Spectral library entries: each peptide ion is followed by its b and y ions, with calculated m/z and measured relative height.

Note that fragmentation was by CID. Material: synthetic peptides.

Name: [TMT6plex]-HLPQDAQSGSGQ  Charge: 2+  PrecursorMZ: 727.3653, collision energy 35
291.130 30 y3
348.151 80 y4
367.229 320 b1
435.183 260 y5
446.248 110 b6²⁺
480.313 999 b2
510.277 410 b7²⁺
553.793 200 b8²⁺
563.242 310 y6
577.366 40 b3
582.304 240 b9²⁺
625.820 330 b10²⁺
634.279 340 y7
654.331 659 b11²⁺
705.424 400 b4
749.306 40 y8
820.451 719 b5
877.365 10 y9
891.489 420 b6
974.417 799 y10
1019.547 719 b7
1087.501 110 y11
1106.579 190 b8
1163.601 90 b9
1250.633 30 b10
1307.654 60 b11

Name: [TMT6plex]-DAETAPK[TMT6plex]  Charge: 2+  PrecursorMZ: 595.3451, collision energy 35
345.197 320 b1
376.276 170 y1
387.732 60 y5²⁺
416.234 130 b2
473.328 999 y2
544.366 180 y3
545.277 599 b3
645.413 420 y4
646.325 350 b4
717.362 579 b5
774.456 120 y5
814.414 40 b6
845.493 250 y6

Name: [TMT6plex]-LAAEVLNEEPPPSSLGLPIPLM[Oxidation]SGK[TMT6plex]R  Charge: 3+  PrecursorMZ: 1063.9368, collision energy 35
343.254 30 b1
414.291 30 b2
485.328 91 b3
517.305 61 y7²⁺
614.371 136 b4
622.373 121 y9²⁺
676.430 15 y4
678.915 15 y10²⁺
707.426 45 y11²⁺
713.440 182 b5
763.968 15 y12²⁺
826.524 197 b6
899.527 30 y15²⁺
940.567 106 b7
948.053 121 y16²⁺
996.579 772 y17²⁺
1033.603 121 y7
1069.609 136 b8
1125.622 30 y19²⁺
1182.643 136 y20²⁺
1198.652 999 b9
1239.185 61 y21²⁺
1243.739 272 y9
1288.720 61 y22²⁺
1295.704 76 b10
1353.241 30 y23²⁺
1356.823 30 y10
1388.759 45 y24²⁺
1392.757 45 b11
1413.845 76 y11
1424.278 61 y25²⁺
1508.346 15 b25²⁺
1526.929 15 y12
1776.958 15 b15
1798.046 30 y15
1895.099 30 y16
1947.064 61 b17
1992.151 30 y17

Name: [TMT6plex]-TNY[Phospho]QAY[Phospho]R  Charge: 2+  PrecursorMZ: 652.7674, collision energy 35
309.126 30 y4²⁺
331.218 480 b1
418.149 869 y2
430.641 60 y5²⁺
445.261 380 b2
487.662 210 y6²⁺
489.186 470 y3
617.244 749 y4
688.290 280 b3
816.349 410 b4
860.274 500 y5
887.386 999 b5
974.317 490 y6
1130.416 809 b6

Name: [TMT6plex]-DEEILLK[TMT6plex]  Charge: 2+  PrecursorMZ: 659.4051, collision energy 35
345.197 350 b1
376.276 669 y1
474.240 470 b2
489.360 649 y2
602.444 729 y3
603.282 999 b3
715.528 529 y4
716.366 729 b4
829.450 739 b5
844.570 480 y5
942.535 509 b6
973.613 290 y6

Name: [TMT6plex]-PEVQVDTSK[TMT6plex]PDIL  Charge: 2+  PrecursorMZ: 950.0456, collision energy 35
456.266 210 b2
457.266 90 y4
555.334 150 b3
672.882 10 y10²⁺
683.393 240 b4
722.416 999 y11²⁺
770.443 90 b10²⁺
782.461 150 b5
814.524 40 y5
897.488 490 b6
901.556 50 y6
998.536 40 b7
1002.603 250 y7
1085.568 40 b8
1117.630 110 y8
1216.699 60 y9
1344.757 40 y10
1442.826 20 b9
1443.826 100 y11

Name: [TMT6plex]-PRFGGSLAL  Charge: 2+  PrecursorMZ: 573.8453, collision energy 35
203.139 50 y2
344.211 20 b4²⁺
372.721 10 b5²⁺
403.255 20 y4
416.237 250 b6²⁺
472.779 519 b7²⁺
483.324 30 b2
508.298 999 b8²⁺
517.298 500 y6
687.414 10 b4
744.435 20 b5
831.467 110 b6
944.552 210 b7
1015.589 100 b8

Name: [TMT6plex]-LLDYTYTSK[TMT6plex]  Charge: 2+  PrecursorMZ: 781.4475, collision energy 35
343.254 190 b1
376.276 70 y1
456.338 140 b2
463.308 100 y2
564.355 160 y3
571.365 999 b3
727.419 170 y4
734.429 120 b4
828.466 190 y5
835.476 110 b5
991.530 799 y6
998.540 70 b6
1099.587 50 b7
1106.557 210 y7
1186.619 30 b8
1219.641 210 y8